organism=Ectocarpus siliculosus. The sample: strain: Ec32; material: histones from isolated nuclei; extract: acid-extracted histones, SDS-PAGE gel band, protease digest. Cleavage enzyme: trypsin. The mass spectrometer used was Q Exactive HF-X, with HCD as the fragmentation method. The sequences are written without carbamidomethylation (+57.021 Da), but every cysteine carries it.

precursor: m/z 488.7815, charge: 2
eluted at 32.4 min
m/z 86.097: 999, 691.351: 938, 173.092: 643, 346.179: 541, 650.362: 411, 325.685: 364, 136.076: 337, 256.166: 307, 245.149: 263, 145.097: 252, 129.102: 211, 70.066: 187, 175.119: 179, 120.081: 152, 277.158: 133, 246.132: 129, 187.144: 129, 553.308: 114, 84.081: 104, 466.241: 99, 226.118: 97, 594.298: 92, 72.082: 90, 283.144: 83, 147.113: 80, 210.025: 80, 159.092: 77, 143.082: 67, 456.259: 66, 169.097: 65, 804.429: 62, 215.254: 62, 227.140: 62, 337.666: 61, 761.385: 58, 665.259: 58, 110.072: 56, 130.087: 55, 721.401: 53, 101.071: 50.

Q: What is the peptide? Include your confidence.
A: AALAPPPPSR
Probability: 99%
Alternative assignments: none in contention

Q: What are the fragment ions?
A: y1 = 175.119 | y4 = 456.259 | y5 = 553.308 | y5^2 = 277.158 | y6 = 650.362 | y6^2 = 325.685 | y7 = 721.401 | b2 = 143.082 | b3 = 256.166 | Imm-P = 70.066 | Imm-L/I = 86.097